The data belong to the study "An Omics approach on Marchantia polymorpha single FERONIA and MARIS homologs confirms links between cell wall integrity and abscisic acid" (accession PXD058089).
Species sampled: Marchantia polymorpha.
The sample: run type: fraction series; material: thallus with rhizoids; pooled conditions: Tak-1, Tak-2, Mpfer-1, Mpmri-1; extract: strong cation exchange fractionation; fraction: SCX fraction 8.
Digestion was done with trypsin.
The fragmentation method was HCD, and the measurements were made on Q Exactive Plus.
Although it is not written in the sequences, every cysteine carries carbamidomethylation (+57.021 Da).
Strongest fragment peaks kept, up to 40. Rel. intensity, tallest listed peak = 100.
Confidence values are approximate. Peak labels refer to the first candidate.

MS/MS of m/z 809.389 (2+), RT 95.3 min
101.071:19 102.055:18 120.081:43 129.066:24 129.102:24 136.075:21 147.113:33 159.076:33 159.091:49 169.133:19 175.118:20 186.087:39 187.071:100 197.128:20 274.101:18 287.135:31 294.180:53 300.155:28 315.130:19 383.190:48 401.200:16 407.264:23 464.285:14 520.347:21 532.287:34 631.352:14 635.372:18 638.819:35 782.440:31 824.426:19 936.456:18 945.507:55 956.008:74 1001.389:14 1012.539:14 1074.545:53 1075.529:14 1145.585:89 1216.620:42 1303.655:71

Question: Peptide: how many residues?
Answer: Peptide length = 15 residues.

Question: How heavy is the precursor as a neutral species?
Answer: 1616.763 Da, which is the difference m/z − 1.00728 multiplied by 2.

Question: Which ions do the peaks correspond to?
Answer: y1+ +K (147.113), y2+ +F (294.180), y3+ +L (407.264), y4+ +L (520.347), y5+ +D (635.372), y6+ +F (782.440), y7+ +Y (945.507), y8+ +E (1074.545), y9+ +A (1145.585), y10+ +A (1216.620), y11+ +S (1303.655), b2+ +GA (129.066), b3+ +G (186.087), b4+ +E (315.130), y1-H2O+ (129.102), a2+ (101.071), a4+ (287.135), SA internal (159.076), GE internal (187.071), GES internal (274.101), immonium E (102.055), immonium F (120.081), immonium Y (136.075)

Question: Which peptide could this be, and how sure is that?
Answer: GAGESAAEYFDLLFK (prob. 90%)

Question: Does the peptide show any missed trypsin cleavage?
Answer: Missed sites: 0.

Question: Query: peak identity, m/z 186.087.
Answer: The ion b3+ gives the peak at m/z 186.087; it corresponds to the first 3 residues (GAG), charge 1+.

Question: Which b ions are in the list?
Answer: b2, b3 and b4.

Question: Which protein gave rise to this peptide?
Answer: Auxin transport protein BIG (AXG93_4324s1370, A0A176VZX8), residues 4104 to 4118.